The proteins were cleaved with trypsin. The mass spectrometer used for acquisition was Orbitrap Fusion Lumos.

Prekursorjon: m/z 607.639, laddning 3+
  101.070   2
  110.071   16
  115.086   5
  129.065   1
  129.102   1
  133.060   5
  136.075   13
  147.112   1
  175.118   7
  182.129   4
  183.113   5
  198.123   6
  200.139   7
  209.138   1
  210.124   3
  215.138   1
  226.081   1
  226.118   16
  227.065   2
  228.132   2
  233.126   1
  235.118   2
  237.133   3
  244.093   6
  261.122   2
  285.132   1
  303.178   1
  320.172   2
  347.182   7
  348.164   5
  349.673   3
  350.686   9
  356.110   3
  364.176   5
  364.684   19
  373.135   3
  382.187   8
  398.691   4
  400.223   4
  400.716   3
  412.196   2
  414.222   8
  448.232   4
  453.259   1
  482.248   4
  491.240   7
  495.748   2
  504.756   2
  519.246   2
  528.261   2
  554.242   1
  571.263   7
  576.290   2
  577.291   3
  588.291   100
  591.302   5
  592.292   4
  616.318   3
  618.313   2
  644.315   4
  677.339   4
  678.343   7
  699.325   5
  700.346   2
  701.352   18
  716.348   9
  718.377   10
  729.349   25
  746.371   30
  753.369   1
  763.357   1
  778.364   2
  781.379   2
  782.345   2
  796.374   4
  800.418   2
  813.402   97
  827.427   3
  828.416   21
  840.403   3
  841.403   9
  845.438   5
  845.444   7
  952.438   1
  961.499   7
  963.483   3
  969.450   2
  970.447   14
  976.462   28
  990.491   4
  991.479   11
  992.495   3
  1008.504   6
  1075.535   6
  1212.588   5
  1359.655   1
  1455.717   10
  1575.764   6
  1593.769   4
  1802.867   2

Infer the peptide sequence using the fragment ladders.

Neutral mass 1819.895 Da (precursor m/z 607.639, 3+).

y series, C-terminal end first, starting from the mass of water plus a proton (19.018):
y1 175.118: +156.100 = R
y2 303.178: +128.060 = Q
y4 491.240: +188.062 = a gap consistent with G + M, or S + T
y5 588.291: +97.051 = P
y6 716.348: +128.057 = Q
y7 813.402: +97.054 = P
y8 976.462: +163.060 = Y
y9 1075.535: +99.073 = V
y10 1212.588: +137.053 = H
y11 1359.655: +147.067 = F
y13 1593.769: +234.114 = a gap consistent with A + Y, or F + S, or H + P
Whole peptide (MH+) minus the last y ion: 227.13 = a gap consistent with A + R, or L/I + N, or Q + V

b ions, from the N-terminus, starting at a proton (1.007):
b2 228.132: +227.125 = a gap consistent with A + R, or L/I + N, or Q + V
b? 746.371: +518.239 = a gap, not read here
b? 845.444: +99.073 = V
b? 1008.504: +163.060 = Y

The steps fix {227.125}{234.114}FHVYPQP{188.062}QR, where a mass stands for residues that they leave open.

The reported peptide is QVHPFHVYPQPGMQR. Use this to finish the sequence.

QV accounts for the 227.125 gap (calc. 227.127).
HP accounts for the 234.114 gap (calc. 234.112).
GM accounts for the 188.062 gap (calc. 188.062).
The peptide's calculated mass is 1819.894 Da.

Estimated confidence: very strong, 99%
Ion assignments: {"101.070": "a1", "110.071": "immonium H", "136.075": "immonium Y", "175.118": "y1", "198.123": "int PQ-CO", "200.139": "a2", "209.138": "int VH-CO", "210.124": "b2-H2O", "226.118": "int PQ", "228.132": "b2", "233.126": "int YP-CO", "235.118": "int HP", "237.133": "int VH", "261.122": "int YP", "285.132": "int FH", "303.178": "y2", "347.182": "b3-H2O", "348.164": "b3-NH3", "364.684": "b6-H2O 2+", "382.187": "int HPF", "398.691": "y7-NH3 2+", "414.222": "b7-H2O 2+", "491.240": "y4", "495.748": "b8-H2O 2+", "504.756": "b8 2+", "519.246": "int HPFH", "571.263": "y5-NH3", "588.291": "y5", "591.302": "b5-H2O", "592.292": "b5-NH3", "644.315": "int PFHVY", "699.325": "y6-NH3", "716.348": "y6", "718.377": "a6", "729.349": "b6-NH3", "746.371": "b6", "796.374": "y7-NH3", "813.402": "y7", "827.427": "b7-H2O", "828.416": "b7-NH3", "845.444": "b7", "976.462": "y8", "990.491": "b8-H2O", "991.479": "b8-NH3", "1008.504": "b8", "1075.535": "y9", "1212.588": "y10", "1359.655": "y11", "1593.769": "y13"}